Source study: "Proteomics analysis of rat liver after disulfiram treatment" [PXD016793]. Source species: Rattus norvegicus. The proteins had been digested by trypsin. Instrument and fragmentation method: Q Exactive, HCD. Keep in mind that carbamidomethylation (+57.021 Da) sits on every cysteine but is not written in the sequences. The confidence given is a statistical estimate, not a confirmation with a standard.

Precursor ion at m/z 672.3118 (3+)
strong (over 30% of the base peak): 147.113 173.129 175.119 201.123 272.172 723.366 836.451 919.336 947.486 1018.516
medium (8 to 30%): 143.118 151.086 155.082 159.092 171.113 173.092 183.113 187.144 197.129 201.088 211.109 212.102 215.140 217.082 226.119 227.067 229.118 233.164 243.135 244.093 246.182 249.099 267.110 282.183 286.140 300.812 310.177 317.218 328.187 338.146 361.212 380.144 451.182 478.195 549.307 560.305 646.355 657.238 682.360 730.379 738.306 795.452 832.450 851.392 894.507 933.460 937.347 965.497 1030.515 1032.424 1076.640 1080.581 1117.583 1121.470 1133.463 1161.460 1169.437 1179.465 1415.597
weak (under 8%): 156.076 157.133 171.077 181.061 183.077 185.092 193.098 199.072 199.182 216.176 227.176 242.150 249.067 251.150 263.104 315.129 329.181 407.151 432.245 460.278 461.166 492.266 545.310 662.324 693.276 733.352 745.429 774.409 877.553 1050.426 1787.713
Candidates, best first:
1. EDCNRFDLELYNEAVK (99%)
PTMs: only the fixed ones; Elemental formula: C86H131N23O31S; Monoisotopic mass: 2013.9102 Da; Error: +1.7 ppm; Explained intensity: 24%; Observed mass: 2013.914 Da; Order not fixed by the main ion series: E1-D7, N12-E13
Identified fragments: 147.11: y_1 | 217.08: a_2 | 227.07: b_2-H2O | 246.18: y_2 | 315.13: int. NEA | 317.22: y_3 | 478.20: int. YNEA | 560.31: y_5 | 657.24: b_5-H2O | 662.32: y_11-NH3²⁺ | 723.37: y_6 | 836.45: y_7 | 919.34: b_7-H2O | 937.35: b_7 | 947.49: y_8-H2O | 965.50: y_8 | 1032.42: b_8-H2O | 1050.43: b_8 | 1161.46: b_9-H2O | 1179.47: b_9